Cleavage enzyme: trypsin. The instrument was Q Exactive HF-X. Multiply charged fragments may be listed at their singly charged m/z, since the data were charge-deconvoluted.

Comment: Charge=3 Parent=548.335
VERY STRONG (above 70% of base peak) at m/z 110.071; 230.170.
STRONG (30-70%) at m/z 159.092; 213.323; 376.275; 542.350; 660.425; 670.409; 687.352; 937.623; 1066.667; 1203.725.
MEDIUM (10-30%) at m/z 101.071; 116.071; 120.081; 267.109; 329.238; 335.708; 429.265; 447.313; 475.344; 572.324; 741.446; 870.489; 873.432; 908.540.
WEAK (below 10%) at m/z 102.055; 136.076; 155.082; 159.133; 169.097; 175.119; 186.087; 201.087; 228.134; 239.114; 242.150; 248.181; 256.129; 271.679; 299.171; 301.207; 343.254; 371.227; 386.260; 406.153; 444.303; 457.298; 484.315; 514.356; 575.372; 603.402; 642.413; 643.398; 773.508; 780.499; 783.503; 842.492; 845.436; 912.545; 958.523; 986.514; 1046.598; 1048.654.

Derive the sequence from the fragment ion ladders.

The precursor appears at m/z 548.335 with charge 3+; its neutral mass is 1641.983 Da.

Here is the y series, read from the C-terminus and starting from water plus a proton (19.018):
y1 376.275: +357.257 = K(+229.16)
y2 475.344: +99.069 = V
y3 603.402: +128.058 = Q
y4 660.425: +57.023 = G
y5 773.508: +113.083 = L/I
From: last y ion; to: whole peptide (MH+); difference: 869.48 = a gap (residues unknown)

b series, N-terminal residue first, counted from a proton (1.007):
b1 301.207: +300.200 = A with the terminal +229.16
b? 429.265: +128.058 = a gap that fits Q, or A + G (order open)
b? 542.350: +113.085 = L/I
b? 670.409: +128.059 = Q
b? 741.446: +71.037 = A
b? 870.489: +129.043 = E

That gives (tmt)-A<gap 128.058>LQAELGQVK(tmt); these steps do not settle the rest. Mass does not tell L from I, so L stands for either.

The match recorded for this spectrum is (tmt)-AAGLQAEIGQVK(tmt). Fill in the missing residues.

Gap 128.058 -> AG (128.059)
Its calculated mass is 1641.982 Da, and the precursor gives 1641.983.

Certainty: confident
Peak labels:
230.170: intact tag
376.275: y1+
660.425: y4+
542.350: b4+
670.409: b5+
870.489: b7+
429.265: b3+
475.344: y2+
741.446: b6+
101.071: Imm-Q
102.055: Imm-E
603.402: y3+
514.356: a4+
773.508: y5+
842.492: a7+
643.398: y4-NH3+
242.150: AGL internal
299.171: GLQ internal
642.413: y4-H2O+
301.207: b1+